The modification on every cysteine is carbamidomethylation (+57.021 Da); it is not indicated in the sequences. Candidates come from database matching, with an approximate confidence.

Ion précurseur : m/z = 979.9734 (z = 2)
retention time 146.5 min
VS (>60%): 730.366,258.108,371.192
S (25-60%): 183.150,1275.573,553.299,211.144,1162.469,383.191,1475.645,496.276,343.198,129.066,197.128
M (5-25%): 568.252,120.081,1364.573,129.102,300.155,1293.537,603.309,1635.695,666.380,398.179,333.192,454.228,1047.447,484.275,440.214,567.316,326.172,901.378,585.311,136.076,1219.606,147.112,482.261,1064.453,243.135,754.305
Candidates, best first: {"AGEIITVLDDSDPNWWK": "fairly confident, 90%"}
Theoretical neutral mass: 1957.9422 Da | Cleavages seen: 10 of 16 | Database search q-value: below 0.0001 | Protein: Signal transducing adapter molecule 1 (STAM, Q92783) | Protein positions: 233-249 | Taxon: Homo sapiens
Peak identities: 730.366 y5, 258.108 b3, 371.192 b4, 1275.573 y10, 1162.469 y9, 343.198 a4, 129.066 b2, 129.102 y1-H2O, 300.155 internal-GEI, 666.380 b7-H2O, 398.179 internal-PNW, 333.192 y2, 1047.447 y8, 484.275 b5, 567.316 b6-H2O, 147.112 y1, 243.135 internal-EI

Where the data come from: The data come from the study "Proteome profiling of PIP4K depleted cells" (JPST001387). The sample comes from Homo sapiens. Sample conditions: strain: U2OS; material: cells. Digestion was done with trypsin. The mass spectrometer was Q Exactive.